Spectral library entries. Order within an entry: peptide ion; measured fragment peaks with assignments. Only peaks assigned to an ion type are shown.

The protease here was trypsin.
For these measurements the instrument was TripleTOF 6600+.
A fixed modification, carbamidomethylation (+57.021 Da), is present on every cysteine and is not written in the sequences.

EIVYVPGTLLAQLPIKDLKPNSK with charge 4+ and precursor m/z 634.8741
136.075	231	imm Y
200.101	39	int AQ
215.138	389	a2
235.142	117	int VY-CO
243.133	77	b2
263.137	298	int VY
342.206	135	b3
369.216	39	int PGTL
445.239	186	y4
459.257	66	int VYVP
487.255	135	b4-H2O
505.263	98	b4
570.345	97	y10++
678.079	97	y19+++
686.414	77	y6
839.514	77	y15++
958.068	59	y18-H2O++
1139.684	116	y10
1380.824	16	y12
1451.880	135	y13
1564.923	77	y14
1836.103	116	y17
1915.144	116	y18-H2O
1933.142	999	y18
Estimated confidence: 99%

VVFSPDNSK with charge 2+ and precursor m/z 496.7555
171.149	273	a2
199.145	205	b2
560.273	103	y5
647.298	307	y6
776.349	68	y7-H2O
794.369	999	y7
893.435	68	y8
Estimated confidence: 99%

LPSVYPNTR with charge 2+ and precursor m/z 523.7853
183.148	120	a2
211.148	120	b2
298.175	240	b3
467.245	999	y8++
487.260	362	y4
514.776	160	p-H2O++
650.328	597	y5
749.390	120	y6
836.427	639	y7
933.484	160	y8
Estimated confidence: 99%